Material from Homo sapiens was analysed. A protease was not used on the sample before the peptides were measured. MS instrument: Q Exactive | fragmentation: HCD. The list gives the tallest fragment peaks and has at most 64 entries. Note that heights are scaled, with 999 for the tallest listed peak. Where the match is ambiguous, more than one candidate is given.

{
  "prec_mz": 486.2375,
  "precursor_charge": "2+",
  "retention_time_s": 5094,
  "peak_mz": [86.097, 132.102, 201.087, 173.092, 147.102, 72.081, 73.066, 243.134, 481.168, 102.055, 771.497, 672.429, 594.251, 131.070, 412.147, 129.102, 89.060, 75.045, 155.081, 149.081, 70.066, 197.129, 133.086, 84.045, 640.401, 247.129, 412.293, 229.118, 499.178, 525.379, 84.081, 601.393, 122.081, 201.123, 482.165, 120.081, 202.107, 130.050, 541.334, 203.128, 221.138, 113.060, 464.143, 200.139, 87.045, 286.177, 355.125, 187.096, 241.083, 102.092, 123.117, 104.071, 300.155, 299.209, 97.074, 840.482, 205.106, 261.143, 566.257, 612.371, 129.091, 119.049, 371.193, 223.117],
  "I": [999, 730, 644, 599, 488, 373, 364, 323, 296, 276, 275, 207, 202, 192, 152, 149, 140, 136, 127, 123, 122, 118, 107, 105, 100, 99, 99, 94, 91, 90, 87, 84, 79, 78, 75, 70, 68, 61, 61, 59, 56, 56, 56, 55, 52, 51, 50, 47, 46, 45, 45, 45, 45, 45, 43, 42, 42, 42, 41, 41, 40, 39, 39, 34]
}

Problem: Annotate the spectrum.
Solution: 132.102 = y1+ +I, 261.143 = y2+ +E, 241.083 = b2+ +(pyro)-QE, 355.125 = b3+ +N, 412.147 = b4+ +G, 499.178 = b5+ +S, 243.134 = y2-H2O+, 481.168 = b5-H2O+, 594.251 = b6-H2O+, 84.045 = a1+, 72.081 = immonium V, 86.097 = immonium L/I, 102.055 = immonium E

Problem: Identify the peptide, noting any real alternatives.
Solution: (pyro)-QENGSLVEI, confident, 99%
Likely interfering peptide: AEVAKLLDL (2+, m/z 486.29): 201.087 = b2+, 247.129 = y2+, 300.155 = b3+, 371.193 = b4+, 601.393 = y5+, 612.371 = b6+, 672.429 = y6+, 771.497 = y7+, 840.482 = b8+